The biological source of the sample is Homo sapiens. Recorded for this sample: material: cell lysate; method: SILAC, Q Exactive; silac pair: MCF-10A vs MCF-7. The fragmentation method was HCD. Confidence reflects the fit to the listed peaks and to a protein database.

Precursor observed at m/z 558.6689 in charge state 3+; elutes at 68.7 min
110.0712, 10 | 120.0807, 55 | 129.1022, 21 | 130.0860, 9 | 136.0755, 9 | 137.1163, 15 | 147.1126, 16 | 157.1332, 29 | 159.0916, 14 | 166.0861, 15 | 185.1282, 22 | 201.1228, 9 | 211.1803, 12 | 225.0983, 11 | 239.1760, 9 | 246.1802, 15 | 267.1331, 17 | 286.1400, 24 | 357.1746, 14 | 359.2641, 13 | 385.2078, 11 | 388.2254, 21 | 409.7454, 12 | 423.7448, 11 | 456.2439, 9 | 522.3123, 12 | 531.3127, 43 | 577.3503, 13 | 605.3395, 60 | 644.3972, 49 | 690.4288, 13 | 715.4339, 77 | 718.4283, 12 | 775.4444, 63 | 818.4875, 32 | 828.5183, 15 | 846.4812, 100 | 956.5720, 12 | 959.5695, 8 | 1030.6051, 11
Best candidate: RLTSFIGAIAIGDLVK (secure)
Precursor error: -1.6 ppm; Share of listed intensity explained: 82%; Bonds covered: 10 of 15; Protein: T-complex protein 1 subunit beta (CCT2, P78371); Position in protein: 25-40; Observed mass: 1672.985 Da; Stretches of unproven order: R1-F5, G12-D13
Ions assigned:
mz,ion
120.0807,imm(F)
129.1022,y1-H2O
130.0860,y1-NH3
147.1126,y1
157.1332,int AI-CO
185.1282,int AI
246.1802,y2
286.1400,int IGD
357.1746,int AIGD
359.2641,y3
385.2078,int GDLV
388.2254,b7^2
423.7448,b8^2
531.3127,y5
605.3395,b5
644.3972,y6
690.4288,a6
715.4339,y7
718.4283,b6
775.4444,b7
818.4875,a8
828.5183,y8
846.4812,b8
956.5720,y10
959.5695,b9
1030.6051,b10